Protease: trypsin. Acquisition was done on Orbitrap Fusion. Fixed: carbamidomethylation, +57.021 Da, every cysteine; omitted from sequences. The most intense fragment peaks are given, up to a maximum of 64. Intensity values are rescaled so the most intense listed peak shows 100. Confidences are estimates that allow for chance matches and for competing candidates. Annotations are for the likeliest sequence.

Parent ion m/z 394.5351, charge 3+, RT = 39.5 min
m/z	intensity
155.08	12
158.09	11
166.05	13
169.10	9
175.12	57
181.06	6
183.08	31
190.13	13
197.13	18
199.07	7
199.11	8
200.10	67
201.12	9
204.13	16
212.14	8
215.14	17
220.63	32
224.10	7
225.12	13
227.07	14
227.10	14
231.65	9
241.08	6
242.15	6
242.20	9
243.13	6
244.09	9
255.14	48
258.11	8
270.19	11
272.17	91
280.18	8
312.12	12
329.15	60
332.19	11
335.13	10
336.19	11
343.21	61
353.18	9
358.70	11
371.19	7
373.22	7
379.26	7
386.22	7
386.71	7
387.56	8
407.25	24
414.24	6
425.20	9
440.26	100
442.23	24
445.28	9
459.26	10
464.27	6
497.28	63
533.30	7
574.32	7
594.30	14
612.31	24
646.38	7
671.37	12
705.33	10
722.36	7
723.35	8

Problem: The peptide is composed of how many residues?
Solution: Its length is 11 residues.

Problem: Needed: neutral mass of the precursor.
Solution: 1180.583 Da; that is (m/z − 1.00728) times 3.

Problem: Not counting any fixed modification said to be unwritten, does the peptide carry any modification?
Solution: Negative.

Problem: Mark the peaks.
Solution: 175.12 = y1, 272.17 = y2, 343.21 = y3, 440.26 = y4, 220.63 = y4 2+, 497.28 = y5, 612.31 = y6, 200.10 = b2, 329.15 = b3, 442.23 = b4, 158.09 = y1-NH3, 255.14 = y2-NH3, 594.30 = y6-H2O, 722.36 = y7-H2O, 723.35 = y7-NH3, 183.08 = b2-NH3, 312.12 = b3-NH3, 425.20 = b4-NH3, 414.24 = a4, 155.08 = GP internal, 169.10 = PA internal, 215.14 = EL-CO internal, 225.12 = EL-H2O internal, 242.15 = LQ internal, 243.13 = EL internal, 244.09 = QD internal, 258.11 = QE internal, 353.18 = QEL-H2O internal, 371.19 = QEL internal

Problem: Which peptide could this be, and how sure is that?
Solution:
1. AQELQDGPAPR (99%)